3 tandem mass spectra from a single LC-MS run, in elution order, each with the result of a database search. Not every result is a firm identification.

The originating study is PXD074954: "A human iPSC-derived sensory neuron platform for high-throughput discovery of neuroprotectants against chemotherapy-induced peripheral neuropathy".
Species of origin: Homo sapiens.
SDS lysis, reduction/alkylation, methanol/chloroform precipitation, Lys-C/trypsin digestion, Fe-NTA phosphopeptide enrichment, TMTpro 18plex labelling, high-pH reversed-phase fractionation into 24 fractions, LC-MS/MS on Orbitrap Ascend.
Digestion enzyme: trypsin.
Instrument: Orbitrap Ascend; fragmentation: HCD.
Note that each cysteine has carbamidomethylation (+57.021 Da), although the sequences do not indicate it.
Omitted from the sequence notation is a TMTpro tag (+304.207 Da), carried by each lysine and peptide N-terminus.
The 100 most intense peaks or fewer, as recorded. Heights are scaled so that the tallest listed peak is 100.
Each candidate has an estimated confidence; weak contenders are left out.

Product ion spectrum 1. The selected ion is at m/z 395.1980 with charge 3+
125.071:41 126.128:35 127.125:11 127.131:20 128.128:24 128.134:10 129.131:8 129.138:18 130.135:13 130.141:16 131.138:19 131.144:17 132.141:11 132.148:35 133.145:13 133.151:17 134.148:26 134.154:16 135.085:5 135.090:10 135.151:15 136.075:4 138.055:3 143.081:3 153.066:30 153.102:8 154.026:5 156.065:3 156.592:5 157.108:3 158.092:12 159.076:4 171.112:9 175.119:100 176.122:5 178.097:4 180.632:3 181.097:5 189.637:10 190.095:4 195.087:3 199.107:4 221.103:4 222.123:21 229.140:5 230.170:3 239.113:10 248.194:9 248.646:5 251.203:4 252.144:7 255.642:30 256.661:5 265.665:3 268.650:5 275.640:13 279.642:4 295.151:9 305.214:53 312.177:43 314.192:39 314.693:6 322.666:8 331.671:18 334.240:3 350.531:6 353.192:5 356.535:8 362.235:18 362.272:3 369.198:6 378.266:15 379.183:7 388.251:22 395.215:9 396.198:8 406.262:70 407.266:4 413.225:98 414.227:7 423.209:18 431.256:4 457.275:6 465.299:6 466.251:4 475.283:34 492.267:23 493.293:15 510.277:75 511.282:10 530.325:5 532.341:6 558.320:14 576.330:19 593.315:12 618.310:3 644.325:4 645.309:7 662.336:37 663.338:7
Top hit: TST(+79.97)PTHR
Reliability: 99%
Mods: phosphorylation on T3
Chemical formula: C40[13C]7H80N13[15N]2O18P
Monoisotopic mass: 1182.5719 Da
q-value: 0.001
Protein's organism: Homo sapiens
Residues the ladder does not order: none
Peak annotations:
| m/z | ion |
|---|---|
| 126.13 | tag reporter |
| 127.13 | tag reporter |
| 127.13 | tag reporter |
| 128.13 | tag reporter |
| 128.13 | tag reporter |
| 129.13 | tag reporter |
| 129.14 | tag reporter |
| 130.14 | tag reporter |
| 130.14 | tag reporter |
| 131.14 | tag reporter |
| 131.14 | tag reporter |
| 132.14 | tag reporter |
| 132.15 | tag reporter |
| 133.15 | tag reporter |
| 133.15 | tag reporter |
| 134.15 | tag reporter |
| 134.15 | tag reporter |
| 135.15 | tag reporter |
| 156.59 | y2++ |
| 157.11 | y1-H2O |
| 158.09 | y1-NH3 |
| 171.11 | int(PT-CO) |
| 175.12 | y1 |
| 176.12 | y1 M+1 |
| 181.10 | int(PT-H2O) |
| 199.11 | int(PT) |
| 221.10 | int(TH-H2O) |
| 239.11 | int(TH) |
| 255.64 | y4++ |
| 295.15 | y2-NH3 |
| 305.21 | cleaved tag |
| 312.18 | y2 |
| 378.27 | a1 |
| 395.22 | y3-H2O |
| 406.26 | b1 |
| 407.27 | b1 M+1 |
| 413.23 | y3 |
| 414.23 | y3 M+1 |
| 465.30 | a2 |
| 475.28 | b2-H2O |
| 492.27 | y4-H2O |
| 493.29 | b2 |
| 510.28 | y4 |
| 511.28 | y4 M+1 |
| 576.33 | b3-H3PO4 |
| 593.32 | y5-H3PO4 |

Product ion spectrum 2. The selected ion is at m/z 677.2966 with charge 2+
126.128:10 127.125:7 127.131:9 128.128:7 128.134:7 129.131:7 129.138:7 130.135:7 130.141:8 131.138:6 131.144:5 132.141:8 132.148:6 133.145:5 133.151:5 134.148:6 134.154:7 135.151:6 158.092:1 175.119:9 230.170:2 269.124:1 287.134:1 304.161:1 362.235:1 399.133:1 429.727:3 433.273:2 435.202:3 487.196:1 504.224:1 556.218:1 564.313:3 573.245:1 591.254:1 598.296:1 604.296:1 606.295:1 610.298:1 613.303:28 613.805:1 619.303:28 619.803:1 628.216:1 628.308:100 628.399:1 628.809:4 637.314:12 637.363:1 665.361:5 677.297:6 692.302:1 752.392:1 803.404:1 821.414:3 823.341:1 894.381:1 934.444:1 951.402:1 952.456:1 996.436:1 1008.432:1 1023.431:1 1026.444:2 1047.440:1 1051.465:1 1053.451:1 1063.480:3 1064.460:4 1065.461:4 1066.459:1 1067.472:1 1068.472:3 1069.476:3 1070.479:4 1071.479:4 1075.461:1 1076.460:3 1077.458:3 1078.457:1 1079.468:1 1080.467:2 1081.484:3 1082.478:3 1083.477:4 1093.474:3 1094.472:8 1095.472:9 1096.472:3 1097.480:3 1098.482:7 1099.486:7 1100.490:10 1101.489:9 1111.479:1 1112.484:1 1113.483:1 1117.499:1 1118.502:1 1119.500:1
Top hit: GAMTSS(+79.97)MER
Reliability: 55%
Other candidates: GAMTS(+79.97)SMER [45%]
Protein's organism: Homo sapiens
Peak annotations, assuming the first:
| m/z | ion |
|---|---|
| 126.13 | tag reporter |
| 127.13 | tag reporter |
| 127.13 | tag reporter |
| 128.13 | tag reporter |
| 128.13 | tag reporter |
| 129.13 | tag reporter |
| 129.14 | tag reporter |
| 130.14 | tag reporter |
| 130.14 | tag reporter |
| 131.14 | tag reporter |
| 131.14 | tag reporter |
| 132.14 | tag reporter |
| 132.15 | tag reporter |
| 133.15 | tag reporter |
| 133.15 | tag reporter |
| 134.15 | tag reporter |
| 134.15 | tag reporter |
| 135.15 | tag reporter |
| 158.09 | y1-NH3 |
| 175.12 | y1 |
| 287.13 | y2-NH3 |
| 304.16 | y2 |
| 362.24 | b1 |
| 433.27 | b2 |
| 435.20 | y3 |
| 504.22 | y4-H3PO4 |
| 564.31 | b3 |
| 591.25 | y5-H3PO4 |
| 628.31 | precursor-H3PO4++ |
| 628.81 | precursor-H3PO4++ M+1 |
| 637.36 | a4 |
| 665.36 | b4 |
| 677.30 | precursor++ |
| 692.30 | y6-H3PO4 |
| 752.39 | b5 |
| 821.41 | b6-H3PO4 |
| 823.34 | y7-H3PO4 |
| 894.38 | y8-H3PO4 |
| 952.46 | b7-H3PO4 |

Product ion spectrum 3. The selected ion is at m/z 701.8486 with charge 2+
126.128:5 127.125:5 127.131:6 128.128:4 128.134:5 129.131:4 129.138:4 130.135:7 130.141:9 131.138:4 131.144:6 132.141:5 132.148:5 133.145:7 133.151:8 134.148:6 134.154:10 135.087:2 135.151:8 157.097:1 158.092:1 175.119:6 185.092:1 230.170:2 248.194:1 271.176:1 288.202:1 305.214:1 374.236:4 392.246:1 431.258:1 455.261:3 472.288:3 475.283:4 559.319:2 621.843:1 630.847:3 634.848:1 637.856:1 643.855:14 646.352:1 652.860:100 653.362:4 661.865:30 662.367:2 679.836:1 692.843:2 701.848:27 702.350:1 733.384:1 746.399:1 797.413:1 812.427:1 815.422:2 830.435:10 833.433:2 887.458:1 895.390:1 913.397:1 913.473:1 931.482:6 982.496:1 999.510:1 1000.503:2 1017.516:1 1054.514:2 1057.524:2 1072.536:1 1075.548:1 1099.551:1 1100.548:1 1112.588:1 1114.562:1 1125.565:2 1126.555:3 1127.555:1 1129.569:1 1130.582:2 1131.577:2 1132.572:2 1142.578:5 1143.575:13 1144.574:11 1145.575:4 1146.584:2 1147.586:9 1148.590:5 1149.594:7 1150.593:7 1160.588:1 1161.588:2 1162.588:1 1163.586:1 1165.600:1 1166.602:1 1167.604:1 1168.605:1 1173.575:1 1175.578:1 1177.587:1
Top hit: S(+79.97)TPSSSPSLR
Reliability: 98%
Mods: phosphorylation on S1
Chemical formula: C49[13C]7H97N14[15N]2O23P
Monoisotopic mass: 1401.6826 Da
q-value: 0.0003
Protein's organism: Homo sapiens
Residues the ladder does not order: P7-S8
Peak annotations:
| m/z | ion |
|---|---|
| 126.13 | tag reporter |
| 127.13 | tag reporter |
| 127.13 | tag reporter |
| 128.13 | tag reporter |
| 128.13 | tag reporter |
| 129.13 | tag reporter |
| 129.14 | tag reporter |
| 130.14 | tag reporter |
| 130.14 | tag reporter |
| 131.14 | tag reporter |
| 131.14 | tag reporter |
| 132.14 | tag reporter |
| 132.15 | tag reporter |
| 133.15 | tag reporter |
| 133.15 | tag reporter |
| 134.15 | tag reporter |
| 134.15 | tag reporter |
| 135.15 | tag reporter |
| 157.10 | int(PS-CO) |
| 158.09 | y1-NH3 |
| 175.12 | y1 |
| 185.09 | int(PS) |
| 271.18 | y2-NH3 |
| 288.20 | y2 |
| 305.21 | cleaved tag |
| 455.26 | y4-NH3 |
| 472.29 | y4 |
| 475.28 | b2-H3PO4 |
| 559.32 | y5 |
| 646.35 | y6 |
| 652.86 | precursor-H3PO4++ |
| 653.36 | precursor-H3PO4++ M+1 |
| 692.84 | precursor-H2O++ |
| 701.85 | precursor++ |
| 702.35 | precursor++ M+1 |
| 733.38 | y7 |
| 746.40 | b5-H3PO4 |
| 812.43 | y8-H2O |
| 830.44 | y8 |
| 833.43 | b6-H3PO4 |
| 913.40 | b6-H2O |
| 913.47 | y9-H2O |
| 931.48 | y9 |
| 1017.52 | b8-H3PO4 |